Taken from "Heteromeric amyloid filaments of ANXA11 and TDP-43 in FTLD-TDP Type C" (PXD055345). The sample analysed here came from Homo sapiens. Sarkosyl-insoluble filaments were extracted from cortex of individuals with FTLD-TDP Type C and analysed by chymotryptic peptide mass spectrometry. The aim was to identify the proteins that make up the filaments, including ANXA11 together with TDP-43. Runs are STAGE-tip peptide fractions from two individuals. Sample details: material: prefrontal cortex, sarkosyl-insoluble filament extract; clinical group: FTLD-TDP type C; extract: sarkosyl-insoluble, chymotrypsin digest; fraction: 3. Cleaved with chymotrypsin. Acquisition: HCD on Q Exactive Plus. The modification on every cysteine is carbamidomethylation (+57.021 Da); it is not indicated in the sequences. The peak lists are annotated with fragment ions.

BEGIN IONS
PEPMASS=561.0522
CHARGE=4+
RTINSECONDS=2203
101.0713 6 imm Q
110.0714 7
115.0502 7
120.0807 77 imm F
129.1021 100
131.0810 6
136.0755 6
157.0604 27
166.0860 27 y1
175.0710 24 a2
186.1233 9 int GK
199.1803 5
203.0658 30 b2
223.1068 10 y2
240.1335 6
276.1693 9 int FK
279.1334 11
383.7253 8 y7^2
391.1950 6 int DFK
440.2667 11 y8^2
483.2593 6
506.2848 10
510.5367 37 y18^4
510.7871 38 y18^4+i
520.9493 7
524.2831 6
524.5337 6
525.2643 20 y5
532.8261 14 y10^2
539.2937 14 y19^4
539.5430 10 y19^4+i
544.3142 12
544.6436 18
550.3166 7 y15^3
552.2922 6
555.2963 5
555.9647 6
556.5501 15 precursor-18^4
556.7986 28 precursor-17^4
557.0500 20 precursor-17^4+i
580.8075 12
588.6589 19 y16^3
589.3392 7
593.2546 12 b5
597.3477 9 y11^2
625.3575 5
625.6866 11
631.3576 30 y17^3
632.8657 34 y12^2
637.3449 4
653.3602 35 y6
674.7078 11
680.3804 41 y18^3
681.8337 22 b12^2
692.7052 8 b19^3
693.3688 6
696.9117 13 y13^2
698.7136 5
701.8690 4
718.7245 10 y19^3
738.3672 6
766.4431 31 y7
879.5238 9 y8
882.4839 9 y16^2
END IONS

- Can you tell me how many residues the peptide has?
  It contains 20 residues.

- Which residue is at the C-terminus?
  Phenylalanine (F)

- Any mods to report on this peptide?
  Modifications to report: none.

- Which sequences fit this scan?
  SDFKDQQKAEGKIIKKSSGF (99%)